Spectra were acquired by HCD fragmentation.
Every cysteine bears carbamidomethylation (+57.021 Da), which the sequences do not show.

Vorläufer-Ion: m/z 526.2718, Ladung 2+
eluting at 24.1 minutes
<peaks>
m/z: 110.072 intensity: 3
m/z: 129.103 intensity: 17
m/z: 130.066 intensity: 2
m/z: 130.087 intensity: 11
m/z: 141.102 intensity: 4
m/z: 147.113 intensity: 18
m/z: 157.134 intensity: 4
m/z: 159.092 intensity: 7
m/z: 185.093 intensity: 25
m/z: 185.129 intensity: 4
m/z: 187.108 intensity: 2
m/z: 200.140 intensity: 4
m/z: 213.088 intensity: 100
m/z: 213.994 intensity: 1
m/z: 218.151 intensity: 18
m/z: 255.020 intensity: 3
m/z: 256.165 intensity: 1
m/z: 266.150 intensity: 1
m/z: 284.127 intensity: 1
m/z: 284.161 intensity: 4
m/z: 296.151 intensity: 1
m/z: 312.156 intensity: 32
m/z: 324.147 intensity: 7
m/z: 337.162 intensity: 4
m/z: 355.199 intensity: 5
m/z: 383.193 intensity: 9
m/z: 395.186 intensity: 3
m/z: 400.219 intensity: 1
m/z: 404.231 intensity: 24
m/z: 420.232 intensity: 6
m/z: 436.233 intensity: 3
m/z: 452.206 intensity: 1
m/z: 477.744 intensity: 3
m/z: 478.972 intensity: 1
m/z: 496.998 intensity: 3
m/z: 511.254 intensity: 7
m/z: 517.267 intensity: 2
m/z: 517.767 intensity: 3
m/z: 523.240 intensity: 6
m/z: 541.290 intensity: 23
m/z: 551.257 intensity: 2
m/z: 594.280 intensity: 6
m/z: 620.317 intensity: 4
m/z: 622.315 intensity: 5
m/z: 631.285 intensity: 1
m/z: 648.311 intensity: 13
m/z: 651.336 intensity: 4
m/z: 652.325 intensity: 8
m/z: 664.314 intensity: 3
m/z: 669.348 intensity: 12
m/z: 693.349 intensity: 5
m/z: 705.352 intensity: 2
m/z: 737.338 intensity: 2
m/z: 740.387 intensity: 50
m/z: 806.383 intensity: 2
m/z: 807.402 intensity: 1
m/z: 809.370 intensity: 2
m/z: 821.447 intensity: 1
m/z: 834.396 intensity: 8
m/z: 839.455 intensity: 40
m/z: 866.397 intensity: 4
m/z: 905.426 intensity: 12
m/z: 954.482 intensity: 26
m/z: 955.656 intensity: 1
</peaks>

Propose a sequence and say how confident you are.
PDVAQHWAK
Reliability: confident, 99%
Next best: none

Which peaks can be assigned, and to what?
imm(H): 110.07
y1-H2O+: 129.10
y1-NH3+: 130.09
y1+: 147.11
imm(W): 159.09
a2+: 185.09
y2-H2O+: 200.14
b2+: 213.09
y2+: 218.15
a3+: 284.16
internal-HW-CO: 296.15
b3+: 312.16
internal-HW: 324.15
internal-AQH: 337.16
a4+: 355.20
b4+: 383.19
internal-HWA: 395.19
y3+: 404.23
y7++: 420.23
internal-VAQH: 436.23
internal-QHW: 452.21
y8++: 477.74
b5+: 511.25
precursor-H2O++: 517.27
precursor-H2O++ iso1: 517.77
internal-AQHW: 523.24
y4+: 541.29
a6+: 620.32
b6-NH3+: 631.29
b6+: 648.31
y5-NH3+: 652.33
y5+: 669.35
y6+: 740.39
b7+: 834.40
y7+: 839.46
b8+: 905.43
y8+: 954.48

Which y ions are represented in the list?
y1, y2, y3, y4, y5, y6, y7 and y8.

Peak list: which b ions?
b2, b3, b4, b5, b6, b7 and b8.

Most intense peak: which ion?
Peak at m/z 213.088, assigned b2+: the first 2 residues (PD), charge 1+.

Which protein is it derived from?
NF-kappa-B inhibitor-interacting Ras-like protein 2 (NKIRAS2, Q9NYR9), residues 132 to 140.